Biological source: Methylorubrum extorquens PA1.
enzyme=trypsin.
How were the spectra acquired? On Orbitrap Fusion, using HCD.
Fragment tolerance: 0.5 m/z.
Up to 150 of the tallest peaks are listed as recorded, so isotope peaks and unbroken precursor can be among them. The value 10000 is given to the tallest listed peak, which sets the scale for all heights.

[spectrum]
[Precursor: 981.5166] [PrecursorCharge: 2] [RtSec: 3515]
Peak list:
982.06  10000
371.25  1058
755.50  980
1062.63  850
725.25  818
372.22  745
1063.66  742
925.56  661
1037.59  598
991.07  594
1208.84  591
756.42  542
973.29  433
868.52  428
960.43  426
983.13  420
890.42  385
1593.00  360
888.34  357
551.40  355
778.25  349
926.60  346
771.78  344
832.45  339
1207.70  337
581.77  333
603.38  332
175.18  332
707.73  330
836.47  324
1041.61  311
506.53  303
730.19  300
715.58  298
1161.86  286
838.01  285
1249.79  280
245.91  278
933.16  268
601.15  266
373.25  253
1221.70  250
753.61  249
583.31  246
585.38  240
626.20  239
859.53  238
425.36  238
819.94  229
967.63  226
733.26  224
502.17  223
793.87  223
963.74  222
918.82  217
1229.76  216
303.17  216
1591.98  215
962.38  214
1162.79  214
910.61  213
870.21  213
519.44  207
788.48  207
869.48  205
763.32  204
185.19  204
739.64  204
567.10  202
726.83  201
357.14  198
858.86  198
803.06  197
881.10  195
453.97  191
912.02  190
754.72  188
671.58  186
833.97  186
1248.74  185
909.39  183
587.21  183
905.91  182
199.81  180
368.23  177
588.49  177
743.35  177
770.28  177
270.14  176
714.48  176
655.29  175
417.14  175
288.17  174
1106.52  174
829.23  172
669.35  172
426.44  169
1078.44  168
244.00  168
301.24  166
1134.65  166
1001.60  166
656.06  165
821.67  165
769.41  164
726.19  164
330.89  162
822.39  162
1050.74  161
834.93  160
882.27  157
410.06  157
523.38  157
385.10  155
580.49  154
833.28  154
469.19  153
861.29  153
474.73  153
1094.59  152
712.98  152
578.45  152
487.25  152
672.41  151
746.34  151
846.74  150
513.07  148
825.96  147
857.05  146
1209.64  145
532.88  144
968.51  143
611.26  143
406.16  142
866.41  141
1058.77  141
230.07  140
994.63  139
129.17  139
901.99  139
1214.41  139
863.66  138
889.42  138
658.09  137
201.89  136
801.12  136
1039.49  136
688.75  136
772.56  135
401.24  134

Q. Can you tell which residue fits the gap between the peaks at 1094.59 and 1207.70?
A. Observed 113.11, residue mass 113.08, matched to leucine or isoleucine (L/I).

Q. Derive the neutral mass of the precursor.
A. 1961.019 Da, from (m/z − 1.00728) × 2.

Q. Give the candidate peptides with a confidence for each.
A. ALLSEAESVHGLPATDPVR
Probability: 99%

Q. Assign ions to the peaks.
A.
mz,ion
175.18,y1
185.19,b2
371.25,y3
585.38,b6
714.48,b7
725.25,y14(2+)
755.50,y7
756.42,y7+i
868.52,y8
869.48,y8+i
925.56,y9
926.60,y9+i
1037.59,b10
1062.63,y10
1094.59,b11
1207.70,b12
1248.74,y12